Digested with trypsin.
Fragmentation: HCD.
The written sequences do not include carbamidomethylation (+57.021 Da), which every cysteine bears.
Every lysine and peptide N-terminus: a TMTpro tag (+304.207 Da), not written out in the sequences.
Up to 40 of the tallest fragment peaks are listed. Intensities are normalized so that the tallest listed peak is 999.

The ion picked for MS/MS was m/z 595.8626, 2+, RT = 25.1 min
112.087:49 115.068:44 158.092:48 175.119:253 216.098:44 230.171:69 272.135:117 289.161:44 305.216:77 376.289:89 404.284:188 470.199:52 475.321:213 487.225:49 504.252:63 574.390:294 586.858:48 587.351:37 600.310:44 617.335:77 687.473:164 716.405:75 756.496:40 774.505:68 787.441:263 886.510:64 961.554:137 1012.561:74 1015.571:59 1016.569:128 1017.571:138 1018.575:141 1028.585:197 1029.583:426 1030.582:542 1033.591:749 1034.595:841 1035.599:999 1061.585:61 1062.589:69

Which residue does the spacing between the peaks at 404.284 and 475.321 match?
The gap equals 71.037 and corresponds to alanine (A), which has a residue mass of 71.037.

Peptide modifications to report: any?
No, there is none to report.

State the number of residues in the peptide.
The peptide has 8 residues.

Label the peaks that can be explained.
112.087: imm R-NH3; 158.092: y1-NH3; 175.119: y1; 272.135: y2-NH3; 289.161: y2; 305.216: intact tag; 376.289: a1; 404.284: b1; 475.321: b2; 487.225: y4-NH3; 504.252: y4; 574.390: b3; 586.858: prec-H2O++; 587.351: prec-NH3++; 600.310: y5-NH3; 617.335: y5; 687.473: b4; 716.405: y6; 756.496: b5-H2O; 774.505: b5; 787.441: y7

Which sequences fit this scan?
VAVLSQNR (almost certain, 99%)

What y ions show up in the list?
y1, y2, y4, y5, y6 and y7.